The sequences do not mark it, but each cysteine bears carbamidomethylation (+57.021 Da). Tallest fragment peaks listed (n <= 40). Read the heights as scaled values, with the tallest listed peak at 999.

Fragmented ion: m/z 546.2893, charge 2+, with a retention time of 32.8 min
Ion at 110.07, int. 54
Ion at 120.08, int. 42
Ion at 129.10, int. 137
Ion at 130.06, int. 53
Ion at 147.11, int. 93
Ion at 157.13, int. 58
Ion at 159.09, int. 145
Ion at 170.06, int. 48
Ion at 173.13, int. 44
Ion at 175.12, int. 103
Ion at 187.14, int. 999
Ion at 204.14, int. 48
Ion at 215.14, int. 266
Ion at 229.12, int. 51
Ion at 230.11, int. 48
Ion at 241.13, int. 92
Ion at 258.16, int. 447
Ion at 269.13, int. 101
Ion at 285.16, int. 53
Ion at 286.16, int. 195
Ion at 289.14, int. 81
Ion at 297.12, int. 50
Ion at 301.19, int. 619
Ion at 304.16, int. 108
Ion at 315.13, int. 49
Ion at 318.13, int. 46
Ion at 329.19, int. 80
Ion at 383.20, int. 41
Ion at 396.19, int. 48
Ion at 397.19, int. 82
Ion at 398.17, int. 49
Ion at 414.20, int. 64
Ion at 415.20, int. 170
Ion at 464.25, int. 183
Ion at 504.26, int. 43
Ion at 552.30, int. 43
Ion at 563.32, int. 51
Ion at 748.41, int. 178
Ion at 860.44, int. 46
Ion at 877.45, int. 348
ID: TLEGQVYPGK
Conf.: 0.99
Could also be: none in contention
Elemental formula: C49H78N12O16; Calculated mass: 1090.5659 Da; Cleavages seen: 7 of 9; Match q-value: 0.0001; Source protein: LRP chaperone MESD (MESD, Q14696); Residues: 184-193; Taxon: Homo sapiens; Observed mass: 1090.564 Da; Residues the ladder does not order: T1-L2, G4-Q5
Ion assignments:
187.14	a2
301.19	y3
877.45	y8
215.14	b2
464.25	y4
748.41	y7
129.10	y1-H2O
147.11	y1
285.16	internal GQV
563.32	y5
297.12	internal EGQ-H2O
315.13	internal EGQ
204.14	y2
860.44	y8-NH3
383.20	b4-H2O

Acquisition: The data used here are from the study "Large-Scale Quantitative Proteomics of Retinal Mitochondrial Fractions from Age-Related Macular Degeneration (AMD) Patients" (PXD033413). Taxonomy: Homo sapiens. Conditions of this sample: material: retinal pigment epithelium, organelle-enriched fraction; clinical group: early AMD (Minnesota Grading System stage 2). Protein cleavage by trypsin. Spectrometer: Orbitrap Fusion Lumos.